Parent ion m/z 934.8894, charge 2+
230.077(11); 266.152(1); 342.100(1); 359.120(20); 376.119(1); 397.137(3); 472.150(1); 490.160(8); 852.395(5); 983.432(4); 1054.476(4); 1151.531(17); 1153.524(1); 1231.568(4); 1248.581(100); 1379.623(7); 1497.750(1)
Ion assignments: b2 230.077; int. PPA 266.152; b3 359.120; int. DEM 376.119; b4-H2O 472.150; b4 490.160; y7 852.395; y8 983.432; y9 1054.476; y10 1151.531; y11 1248.581; y12 1379.623
Rank 1: NDEMMPPAMSNNYQAR (confidence 0.99)
Modified residues: none | Molecular formula: C75H117N23O27S3 | Calculated mass: 1867.7651 Da | Matched intensity: 94% | Cleavages seen: 8 of 15 | Protein: Pre-mRNA 3'-end-processing factor FIP1 (LOC113492887, A0A7E5VDM3) | Species: Trichoplusia ni

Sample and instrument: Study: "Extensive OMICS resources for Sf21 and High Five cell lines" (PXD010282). Species in the dataset: Spodoptera frugiperda and Trichoplusia ni. Recorded for this sample: strain: High Five; material: cells; extract: tryptic peptides, high pH reversed-phase prefractionated; method: MaxQuant Andromeda peak list, HCD FTMS. Digestion of the proteins employed trypsin. The peak lists were processed by MaxQuant, which moves fragments of known charge to their 1+ m/z.